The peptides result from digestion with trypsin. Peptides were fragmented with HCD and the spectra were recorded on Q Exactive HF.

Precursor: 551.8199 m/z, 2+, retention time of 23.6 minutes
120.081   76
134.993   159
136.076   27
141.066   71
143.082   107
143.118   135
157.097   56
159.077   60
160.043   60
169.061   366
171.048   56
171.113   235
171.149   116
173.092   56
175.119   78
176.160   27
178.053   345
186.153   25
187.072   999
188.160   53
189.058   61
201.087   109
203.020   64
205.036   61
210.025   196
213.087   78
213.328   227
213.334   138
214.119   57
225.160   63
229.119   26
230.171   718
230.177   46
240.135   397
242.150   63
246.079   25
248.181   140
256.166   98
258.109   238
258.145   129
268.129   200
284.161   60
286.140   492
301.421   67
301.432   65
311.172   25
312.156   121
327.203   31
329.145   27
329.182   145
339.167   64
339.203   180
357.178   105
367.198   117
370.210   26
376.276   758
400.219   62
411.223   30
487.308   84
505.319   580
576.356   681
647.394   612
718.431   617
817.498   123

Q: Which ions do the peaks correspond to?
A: {"187.07": "b2", "376.28": "y1", "230.17": "whole tag", "576.36": "y3", "718.43": "y5", "647.39": "y4", "505.32": "y2", "286.14": "b3", "169.06": "b2-H2O", "171.11": "int. VA", "268.13": "b3-H2O", "143.12": "int. VA-CO", "258.15": "a3", "817.50": "y6", "367.20": "b4-H2O", "201.09": "int. AE", "143.08": "int. AA", "256.17": "int. GVV", "487.31": "y2-H2O", "242.15": "int. VAA", "159.08": "a2", "214.12": "int. AAA", "157.10": "int. GV", "173.09": "int. AE-CO", "327.20": "int. GVVA"}

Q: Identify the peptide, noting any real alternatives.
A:
  EGVVAAAEK(tmt) (0.99)

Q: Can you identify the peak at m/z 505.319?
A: Identity of m/z 505.319: y2 - the last 2 residues (EK), charge 1+.

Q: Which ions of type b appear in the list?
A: b2 and b3.